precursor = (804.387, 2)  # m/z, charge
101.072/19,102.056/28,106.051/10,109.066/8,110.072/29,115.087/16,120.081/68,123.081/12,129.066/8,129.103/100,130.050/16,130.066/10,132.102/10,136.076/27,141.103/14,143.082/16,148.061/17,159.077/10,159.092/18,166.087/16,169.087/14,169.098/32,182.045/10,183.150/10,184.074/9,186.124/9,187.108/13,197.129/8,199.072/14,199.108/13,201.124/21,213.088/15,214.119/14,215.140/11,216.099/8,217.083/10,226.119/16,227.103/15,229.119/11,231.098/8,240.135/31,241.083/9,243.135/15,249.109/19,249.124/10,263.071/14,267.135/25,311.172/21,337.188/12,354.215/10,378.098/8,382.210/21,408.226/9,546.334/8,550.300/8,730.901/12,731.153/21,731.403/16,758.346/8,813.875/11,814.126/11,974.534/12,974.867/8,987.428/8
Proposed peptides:
* AAAPAPAAGPGQM(+15.99)SFTF [98%]
Molecular formula: C72H106N18O22S; Monoisotopic mass: 1606.7450 Da; Intensity explained: 32%; Bonds covered: 8 of 16; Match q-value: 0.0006; Protein's organism: Mus musculus
Peak identities: {"101.07": "imm. Q", "115.09": "a2", "120.08": "imm. F", "143.08": "b2", "166.09": "y1", "186.12": "a3", "214.12": "b3", "226.12": "internal AGP", "240.14": "internal AAP", "249.12": "y2-H2O", "267.14": "y2", "311.17": "b4", "337.19": "internal APAP", "354.22": "a5", "382.21": "b5", "408.23": "internal PAPAA", "550.30": "b7", "987.43": "y9"}

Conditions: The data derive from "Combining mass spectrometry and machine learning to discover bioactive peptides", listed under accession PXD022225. The sample originates from Mus musculus. Recorded for this sample: material: brain; strain: C57BL/KS; genotype: Lepr db/+; health: lean control; time: age 15 weeks. Was there a digestion step? No, the peptides were measured without protease treatment. Fragmentation by HCD.